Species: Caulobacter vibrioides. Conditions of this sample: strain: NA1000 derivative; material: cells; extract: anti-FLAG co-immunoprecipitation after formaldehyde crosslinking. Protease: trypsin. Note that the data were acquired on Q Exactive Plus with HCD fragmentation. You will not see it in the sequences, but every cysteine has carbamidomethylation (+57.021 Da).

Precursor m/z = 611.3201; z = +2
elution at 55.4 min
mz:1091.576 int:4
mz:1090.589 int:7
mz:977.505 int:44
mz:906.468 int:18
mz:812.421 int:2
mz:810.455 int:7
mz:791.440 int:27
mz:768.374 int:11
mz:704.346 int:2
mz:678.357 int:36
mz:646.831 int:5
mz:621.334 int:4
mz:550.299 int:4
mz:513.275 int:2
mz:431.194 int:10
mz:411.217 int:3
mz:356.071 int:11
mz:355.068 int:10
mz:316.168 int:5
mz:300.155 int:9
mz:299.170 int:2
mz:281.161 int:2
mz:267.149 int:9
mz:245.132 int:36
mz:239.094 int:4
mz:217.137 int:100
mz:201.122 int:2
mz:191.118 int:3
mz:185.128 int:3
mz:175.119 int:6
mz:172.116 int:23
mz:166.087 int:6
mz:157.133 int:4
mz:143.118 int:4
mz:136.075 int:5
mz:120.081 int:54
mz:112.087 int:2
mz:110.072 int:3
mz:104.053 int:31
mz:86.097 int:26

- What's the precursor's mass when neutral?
  Take the m/z, subtract 1.00728, multiply what remains by 2, and you get 1220.626 Da.

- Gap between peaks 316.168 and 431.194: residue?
  Difference 115.026, in line with aspartate (D) (residue mass 115.027).

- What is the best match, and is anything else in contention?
  - MLADIGARDLF: almost certain, 99%

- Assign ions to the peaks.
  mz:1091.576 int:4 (unknown)
mz:1090.589 int:7 (y10)
mz:977.505 int:44 (y9)
mz:906.468 int:18 (y8)
mz:812.421 int:2 (unknown)
mz:810.455 int:7 (unknown)
mz:791.440 int:27 (y7)
mz:768.374 int:11 (unknown)
mz:704.346 int:2 (unknown)
mz:678.357 int:36 (y6)
mz:646.831 int:5 (unknown)
mz:621.334 int:4 (y5)
mz:550.299 int:4 (y4)
mz:513.275 int:2 (unknown)
mz:431.194 int:10 (b4)
mz:411.217 int:3 (unknown)
mz:356.071 int:11 (unknown)
mz:355.068 int:10 (unknown)
mz:316.168 int:5 (b3)
mz:300.155 int:9 (internal-LAD)
mz:299.170 int:2 (unknown)
mz:281.161 int:2 (unknown)
mz:267.149 int:9 (unknown)
mz:245.132 int:36 (b2)
mz:239.094 int:4 (unknown)
mz:217.137 int:100 (a2)
mz:201.122 int:2 (unknown)
mz:191.118 int:3 (unknown)
mz:185.128 int:3 (internal-LA)
mz:175.119 int:6 (unknown)
mz:172.116 int:23 (unknown)
mz:166.087 int:6 (y1)
mz:157.133 int:4 (internal-LA-CO)
mz:143.118 int:4 (unknown)
mz:136.075 int:5 (unknown)
mz:120.081 int:54 (imm F)
mz:112.087 int:2 (imm R-NH3)
mz:110.072 int:3 (unknown)
mz:104.053 int:31 (imm M)
mz:86.097 int:26 (imm L/I)

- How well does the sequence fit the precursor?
  The calculated m/z is 611.3184, so the error is +2.7 ppm.

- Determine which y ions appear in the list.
  y1, y4, y5, y6, y7, y8, y9 and y10.

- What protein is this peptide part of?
  Soluble lytic murein transglycosylase SdpA (sdpA, A0A0H3C7P1), residues 451 to 461.

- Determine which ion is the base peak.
  The signal at m/z 217.137 is annotated a2: the first 2 residues (ML), charge 1+, minus CO.